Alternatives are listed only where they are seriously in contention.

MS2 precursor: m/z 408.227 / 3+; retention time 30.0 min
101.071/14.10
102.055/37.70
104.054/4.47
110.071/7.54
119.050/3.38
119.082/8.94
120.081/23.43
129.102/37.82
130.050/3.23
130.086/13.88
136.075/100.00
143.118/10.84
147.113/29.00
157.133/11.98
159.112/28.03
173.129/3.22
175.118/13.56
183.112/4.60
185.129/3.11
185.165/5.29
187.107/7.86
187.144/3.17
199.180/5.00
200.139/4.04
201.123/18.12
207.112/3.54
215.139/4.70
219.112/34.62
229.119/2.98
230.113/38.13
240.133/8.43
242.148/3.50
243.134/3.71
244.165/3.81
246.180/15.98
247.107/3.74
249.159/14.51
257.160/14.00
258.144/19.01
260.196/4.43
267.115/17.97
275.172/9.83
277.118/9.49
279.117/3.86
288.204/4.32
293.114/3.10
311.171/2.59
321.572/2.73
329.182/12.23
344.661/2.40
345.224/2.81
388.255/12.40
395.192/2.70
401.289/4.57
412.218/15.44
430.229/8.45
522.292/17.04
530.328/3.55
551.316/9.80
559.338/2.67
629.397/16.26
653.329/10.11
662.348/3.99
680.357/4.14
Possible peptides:
1. TQVTIEYLQK: 0.99
Calculated monoisotopic mass: 1221.6605 Da | Share of listed intensity explained: 50% | Bonds covered: 8 of 9 | Precursor neutral mass: 1221.659 Da
Identified fragments: 101.071 imm. Q | 102.055 imm. E | 129.102 y1-H2O | 130.086 y1-NH3 | 136.075 imm. Y | 147.113 y1 | 230.113 b2 | 257.160 y2-H2O | 258.144 y2-NH3 | 275.172 y2 | 311.171 b3-H2O | 329.182 b3 | 388.255 y3 | 412.218 b4-H2O | 430.229 b4 | 551.316 y4 | 662.348 y5-H2O | 680.357 y5

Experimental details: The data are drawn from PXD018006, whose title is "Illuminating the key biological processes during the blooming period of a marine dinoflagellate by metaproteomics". The biological material was derived from Prorocentrum donghaiense. Sample conditions: material: cells (field phytoplankton); setting: coastal sea, dinoflagellate bloom area; extract: tryptic peptides, high-pH reversed-phase fraction. enzyme=trypsin. Mass spectrometer Q Exactive HF, fragmentation HCD.